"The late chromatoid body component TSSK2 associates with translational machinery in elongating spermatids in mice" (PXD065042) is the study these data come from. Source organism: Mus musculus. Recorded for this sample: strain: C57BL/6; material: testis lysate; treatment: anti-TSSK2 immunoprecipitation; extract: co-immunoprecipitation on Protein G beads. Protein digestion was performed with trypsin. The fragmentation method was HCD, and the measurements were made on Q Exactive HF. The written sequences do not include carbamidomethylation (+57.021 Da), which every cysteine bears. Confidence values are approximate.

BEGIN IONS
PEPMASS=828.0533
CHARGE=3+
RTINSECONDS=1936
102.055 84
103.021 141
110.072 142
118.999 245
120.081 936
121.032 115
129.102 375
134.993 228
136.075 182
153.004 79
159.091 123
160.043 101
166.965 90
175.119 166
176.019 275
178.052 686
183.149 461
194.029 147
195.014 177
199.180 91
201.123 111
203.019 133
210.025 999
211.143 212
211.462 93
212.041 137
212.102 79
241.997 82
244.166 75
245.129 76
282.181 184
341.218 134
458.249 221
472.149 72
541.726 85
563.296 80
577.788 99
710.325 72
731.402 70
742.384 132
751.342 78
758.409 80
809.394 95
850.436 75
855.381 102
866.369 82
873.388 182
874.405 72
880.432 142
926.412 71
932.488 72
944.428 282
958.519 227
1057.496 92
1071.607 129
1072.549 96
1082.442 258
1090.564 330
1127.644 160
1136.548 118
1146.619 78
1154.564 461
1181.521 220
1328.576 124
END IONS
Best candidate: LSCKDFDSEVFPIAYM(+15.99)SW(+15.99)VR (70%); or something else (30%)
Observed mass: 2481.138 Da
Labelled peaks: 175.12 is y1 | 563.30 is y4 | 710.33 is y5 | 873.39 is y6 | 944.43 is y7 | 1057.50 is y8 | 1154.56 is y9 | 577.79 is y9^2+ | 201.12 is b2 | 245.13 is b4^2+ | 751.34 is b6 | 866.37 is b7 | 1082.44 is b9 | 541.73 is b9^2+ | 1181.52 is b10 | 1328.58 is b11 | 458.25 is y3-H2O | 809.39 is y6-CH4SO | 855.38 is y6-H2O | 880.43 is y7-CH4SO | 926.41 is y7-H2O | 1090.56 is y9-CH4SO | 1136.55 is y9-H2O | 282.18 is int. PIA | 102.06 is imm. E | 120.08 is imm. F | 136.08 is imm. Y | 159.09 is imm. W